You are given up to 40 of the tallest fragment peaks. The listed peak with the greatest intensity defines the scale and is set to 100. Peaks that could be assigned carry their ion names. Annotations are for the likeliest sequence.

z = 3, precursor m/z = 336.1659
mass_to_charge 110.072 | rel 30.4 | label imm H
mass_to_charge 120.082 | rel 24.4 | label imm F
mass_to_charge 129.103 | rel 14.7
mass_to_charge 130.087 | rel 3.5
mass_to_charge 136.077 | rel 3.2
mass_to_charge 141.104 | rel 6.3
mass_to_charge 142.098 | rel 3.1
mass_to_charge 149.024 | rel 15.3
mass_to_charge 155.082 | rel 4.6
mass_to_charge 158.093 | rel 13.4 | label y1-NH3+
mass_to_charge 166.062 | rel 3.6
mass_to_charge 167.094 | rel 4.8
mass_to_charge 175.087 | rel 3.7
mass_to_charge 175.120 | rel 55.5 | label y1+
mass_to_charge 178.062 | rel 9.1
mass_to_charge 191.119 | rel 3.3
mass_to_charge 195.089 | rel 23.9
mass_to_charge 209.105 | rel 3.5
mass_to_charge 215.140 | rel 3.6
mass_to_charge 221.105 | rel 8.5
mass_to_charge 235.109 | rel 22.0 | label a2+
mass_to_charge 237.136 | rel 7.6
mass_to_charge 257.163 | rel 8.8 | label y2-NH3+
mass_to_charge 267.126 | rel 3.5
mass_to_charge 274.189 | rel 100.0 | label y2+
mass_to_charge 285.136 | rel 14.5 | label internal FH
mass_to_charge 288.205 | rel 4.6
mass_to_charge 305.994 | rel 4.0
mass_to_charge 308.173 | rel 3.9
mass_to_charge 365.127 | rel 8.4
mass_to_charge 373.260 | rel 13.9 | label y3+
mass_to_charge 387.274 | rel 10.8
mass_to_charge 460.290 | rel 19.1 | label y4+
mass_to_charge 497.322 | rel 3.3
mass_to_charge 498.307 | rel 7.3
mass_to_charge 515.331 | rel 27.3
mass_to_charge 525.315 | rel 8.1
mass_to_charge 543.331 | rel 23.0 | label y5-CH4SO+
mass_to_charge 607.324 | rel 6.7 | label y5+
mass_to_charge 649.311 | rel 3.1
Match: DFHM(ox)SVVR
P(correct): 99%
Modified residues: oxidation on M4
Elemental formula: C43H67N13O13S
Calculated mass: 1005.4702 Da
Share of listed intensity explained: 62%
Backbone bonds with an ion: 5 of 7
Protein match: Programmed cell death protein 1 (PDCD1, Q15116)
Residues whose order the peaks leave open: D1-H3

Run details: Species sampled: Homo sapiens. The digesting enzyme was trypsin. Ion dissociation was performed by HCD.